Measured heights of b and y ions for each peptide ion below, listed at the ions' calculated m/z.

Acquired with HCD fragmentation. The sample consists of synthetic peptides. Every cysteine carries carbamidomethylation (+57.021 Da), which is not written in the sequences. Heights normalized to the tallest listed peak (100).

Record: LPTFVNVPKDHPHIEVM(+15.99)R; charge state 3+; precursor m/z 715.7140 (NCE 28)
175.119: 17 "y1"
211.144: 23 "b2"
312.192: 14 "b3"
449.234: 46 "y7++"
459.260: 14 "b4"
517.764: 12 "y8++"
575.277: 9 "y9++"
663.349: 18 "y5"
672.372: 20 "b6"
687.851: 100 "y11++"
737.385: 21 "y12++"
771.440: 13 "b7"
794.407: 68 "y13++"
798.438: 9 "b14++"
800.408: 15 "y6"
843.941: 70 "y14++"
897.461: 28 "y7"
917.475: 42 "y15++"
967.999: 46 "y16++"
1016.525: 24 "y17++"
1111.615: 11 "b10"
1248.674: 15 "b11"
1374.695: 19 "y11"

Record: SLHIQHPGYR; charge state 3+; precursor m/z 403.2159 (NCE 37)
175.119: 28 "y1"
201.123: 2 "b2"
246.632: 33 "y4++"
315.161: 5 "y5++"
338.182: 57 "y2"
395.204: 69 "y3"
435.733: 1 "y7++"
451.266: 9 "b4"
492.257: 100 "y4"
504.262: 2 "y8++"
517.264: 1 "b9++"
579.325: 3 "b5"
629.315: 17 "y5"
716.384: 1 "b6"
757.374: 18 "y6"
870.458: 9 "y7"

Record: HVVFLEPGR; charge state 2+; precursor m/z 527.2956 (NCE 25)
175.119: 1 "y1"
237.135: 65 "b2"
329.193: 14 "y3"
336.203: 12 "b3"
359.698: 1 "y6++"
458.236: 4 "y4"
483.271: 4 "b4"
571.320: 7 "y5"
596.355: 4 "b5"
718.388: 25 "y6"
725.398: 8 "b6"
817.457: 100 "y7"
879.472: 1 "b8"
916.525: 17 "y8"

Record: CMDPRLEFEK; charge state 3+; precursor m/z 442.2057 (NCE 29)
147.113: 11 "y1"
276.155: 2 "y2"
292.078: 9 "b2"
407.105: 26 "b3"
411.229: 1 "y6++"
423.224: 3 "y3"
459.756: 100 "y7++"
517.269: 1 "y8++"
552.266: 1 "y4"
582.790: 2 "y9++"
665.350: 1 "y5"
902.386: 1 "b7"
918.504: 1 "y7"

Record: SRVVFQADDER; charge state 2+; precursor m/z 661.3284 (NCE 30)
175.119: 21 "y1"
244.140: 3 "b2"
304.162: 100 "y2"
343.209: 2 "b3"
419.188: 15 "y3"
442.277: 2 "b4"
605.253: 2 "y5"
733.311: 3 "y6"
880.380: 9 "y7"
903.468: 24 "b8"
979.448: 7 "y8"
1018.495: 86 "b9"
1078.516: 9 "y9"
1147.538: 7 "b10"

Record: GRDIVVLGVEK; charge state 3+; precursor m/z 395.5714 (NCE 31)
147.113: 24 "y1"
214.130: 2 "b2"
273.168: 1 "y5++"
276.155: 28 "y2"
329.157: 40 "b3"
375.224: 12 "y3"
432.245: 73 "y4"
442.241: 65 "b4"
541.309: 100 "b5"
545.329: 47 "y5"
640.378: 42 "b6"
644.398: 15 "y6"

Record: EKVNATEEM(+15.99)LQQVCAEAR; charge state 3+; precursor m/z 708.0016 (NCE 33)
175.119: 19 "y1"
246.156: 32 "y2"
258.145: 6 "b2"
303.637: 6 "y5++"
357.213: 9 "b3"
375.199: 12 "y3"
446.236: 25 "y4"
451.217: 2 "b8++"
471.256: 5 "b4"
524.734: 7 "b9++"
542.293: 6 "b5"
581.276: 2 "b10++"
606.266: 100 "y5"
643.341: 5 "b6"
645.306: 2 "b11++"
705.335: 73 "y6"
709.335: 3 "b12++"
740.332: 5 "y12++"
772.384: 9 "b7"
833.393: 93 "y7"
901.426: 17 "b8"
961.452: 36 "y8"
1048.462: 16 "b9"
1074.536: 12 "y9"
1161.546: 8 "b10"

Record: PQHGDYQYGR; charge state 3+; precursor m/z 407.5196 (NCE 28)
175.119: 14 "y1"
182.092: 10 "b3++"
198.106: 4 "y3++"
210.603: 4 "b4++"
226.119: 5 "b2"
232.140: 30 "y2"
268.117: 61 "b5++"
349.648: 9 "b6++"
363.178: 8 "b3"
395.204: 100 "y3"
401.180: 3 "y6++"
413.678: 11 "b7++"
523.262: 30 "y4"
535.226: 39 "b5"
686.326: 10 "y5"
698.289: 20 "b6"
826.348: 7 "b7"
858.374: 4 "y7"

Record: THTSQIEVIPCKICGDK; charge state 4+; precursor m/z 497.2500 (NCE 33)
147.113: 18 "y1"
239.114: 17 "b2"
278.130: 2 "b5++"
319.161: 2 "y3"
326.490: 7 "y8+++"
340.162: 8 "b3"
364.184: 1 "y9+++"
399.193: 1 "b7++"
427.194: 2 "b4"
440.704: 7 "y7++"
479.192: 11 "y4"
489.231: 100 "y8++"
545.773: 7 "y9++"
555.252: 32 "b5"
592.276: 12 "y5"
659.828: 4 "y11++"
668.336: 15 "b6"
720.371: 14 "y6"
797.379: 14 "b7"
880.402: 17 "y7"
896.447: 9 "b8"
977.454: 32 "y8"
1090.538: 2 "y9"